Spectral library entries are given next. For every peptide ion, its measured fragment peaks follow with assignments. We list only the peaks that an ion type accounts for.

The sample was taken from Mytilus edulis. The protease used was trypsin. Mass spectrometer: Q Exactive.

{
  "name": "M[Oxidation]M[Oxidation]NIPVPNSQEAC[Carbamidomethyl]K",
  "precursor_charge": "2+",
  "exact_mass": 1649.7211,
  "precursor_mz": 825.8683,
  "ms2": [[129.1017, 6, "y1-H2O"], [147.1121, 3, "y1"], [212.1009, 3, "int(PN)"], [231.0788, 9, "b2-CH4SO"], [258.1056, 3, "int(QE)"], [295.0767, 37, "b2"], [307.1412, 3, "y2"], [345.1205, 26, "b3-CH4SO"], [378.1808, 4, "y3"], [409.1199, 40, "b3"], [458.2042, 5, "y8-H2O++"], [494.2077, 30, "a4"], [507.2249, 4, "y4"], [522.2045, 30, "b4"], [627.2679, 5, "int(PNSQEA)"], [722.3143, 5, "y6"], [915.3978, 4, "y8-H2O"], [933.4064, 94, "y8"], [1129.5271, 100, "y10"]]
}
Probability: 0.99

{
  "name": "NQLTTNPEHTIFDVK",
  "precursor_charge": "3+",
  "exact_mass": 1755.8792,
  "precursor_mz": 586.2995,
  "ms2": [[129.1016, 70, "y1-H2O"], [130.0856, 44, "y1-NH3"], [147.1120, 70, "y1"], [226.0813, 56, "b2-NH3"], [228.1694, 15, "y2-H2O"], [243.1079, 65, "b2"], [246.1800, 100, "y2"], [356.1919, 21, "b3"], [364.1602, 15, "int(PEH)"], [430.2352, 21, "y7++"], [508.2740, 19, "y4"], [543.2872, 40, "y9++"], [701.3494, 19, "y12++"], [722.4055, 34, "y6"], [859.4597, 34, "y7"], [1085.5576, 58, "y9"]]
}
Probability: 0.99

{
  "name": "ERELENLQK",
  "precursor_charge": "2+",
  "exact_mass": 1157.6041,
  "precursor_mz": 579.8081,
  "ms2": [[84.0445, 26, "imm. E-H2O"], [84.0809, 48, "imm. K-NH3"], [86.0965, 77, "imm. L/I"], [87.0554, 7, "imm. N"], [101.0707, 25, "imm. Q"], [101.1072, 5, "imm. K"], [102.0548, 9, "a1"], [129.1018, 79, "y1-H2O"], [130.0858, 35, "y1-NH3"], [147.1122, 62, "y1"], [242.1485, 4, "int(LQ)"], [257.1595, 18, "y2-H2O"], [258.1435, 35, "y2-NH3"], [269.1230, 7, "b2-NH3"], [275.1699, 11, "y2"], [286.1487, 5, "b2"], [320.1585, 9, "b5-H2O++"], [386.1821, 6, "b6++"], [388.2559, 6, "y3"], [415.1916, 5, "b3"], [500.2808, 4, "a4"], [502.2981, 4, "y4"], [510.2661, 7, "b4-H2O"], [515.2858, 5, "y8++"], [528.2769, 10, "b4"], [570.8027, 10, "precursor-H2O++"], [571.2969, 27, "precursor-NH3++"], [657.3176, 38, "b5"], [743.3603, 6, "a6"], [753.3491, 8, "b6-H2O"], [754.3416, 8, "b6-NH3"], [771.3603, 100, "b6"], [856.4492, 63, "a7"], [866.4307, 7, "b7-H2O"], [884.4453, 51, "b7"], [1012.5024, 29, "b8"]]
}
Probability: 0.99

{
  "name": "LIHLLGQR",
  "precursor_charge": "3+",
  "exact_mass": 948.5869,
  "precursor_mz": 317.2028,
  "ms2": [[84.0446, 3, "imm. Q-NH3"], [86.0966, 100, "imm. L/I"], [110.0711, 36, "imm. H"], [158.0920, 4, "y1-NH3"], [175.1185, 27, "y1"], [186.0871, 5, "int(GQ)"], [199.1792, 3, "a2"], [223.1544, 15, "int(IH-CO)"], [251.1493, 29, "int(IH)"], [286.1493, 3, "y2-NH3"], [303.1760, 3, "y2"], [343.1710, 3, "y3-NH3"], [346.2216, 5, "b3-H2O"], [360.1978, 27, "y3"], [362.2151, 19, "y6++"], [364.2327, 22, "b3"], [456.2546, 2, "y4-NH3"], [473.2815, 26, "y4"], [477.3177, 1, "b4"], [569.3384, 1, "y5-NH3"], [586.3653, 38, "y5"]]
}
Probability: 0.99

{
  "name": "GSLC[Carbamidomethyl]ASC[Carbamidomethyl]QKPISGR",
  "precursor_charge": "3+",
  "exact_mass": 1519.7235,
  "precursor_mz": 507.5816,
  "ms2": [[117.0659, 6, "a2"], [133.0428, 19, "imm. C(cam)"], [145.0605, 5, "b2"], [158.0916, 4, "y1-NH3"], [175.1185, 12, "y1"], [204.0796, 15, "int(C[Carbamidomethyl]A-CO)"], [232.0743, 12, "int(C[Carbamidomethyl]A)"], [232.1397, 4, "y2"], [240.1337, 19, "b3-H2O"], [248.0693, 6, "int(SC[Carbamidomethyl])"], [274.1223, 5, "int(LC[Carbamidomethyl])"], [289.0952, 9, "int(C[Carbamidomethyl]Q)"], [301.0962, 7, "int(C[Carbamidomethyl]AS-H2O)"], [319.1073, 11, "int(C[Carbamidomethyl]AS)"], [319.1707, 14, "y3"], [376.1269, 4, "int(SC[Carbamidomethyl]Q)"], [400.1653, 5, "b4-H2O"], [432.2557, 6, "y4"], [473.2521, 7, "y8++"], [511.2979, 6, "y5-H2O"], [512.2850, 5, "y5-NH3"], [516.7647, 18, "y9++"], [529.3081, 100, "y5"], [552.2837, 17, "y10++"], [623.7859, 6, "y11-NH3++"], [632.2990, 25, "y11++"], [768.4396, 5, "y7-NH3"], [785.4633, 13, "y7"], [945.4945, 7, "y8"], [1032.5219, 15, "y9"], [1103.5704, 4, "y10"]]
}
Probability: 0.99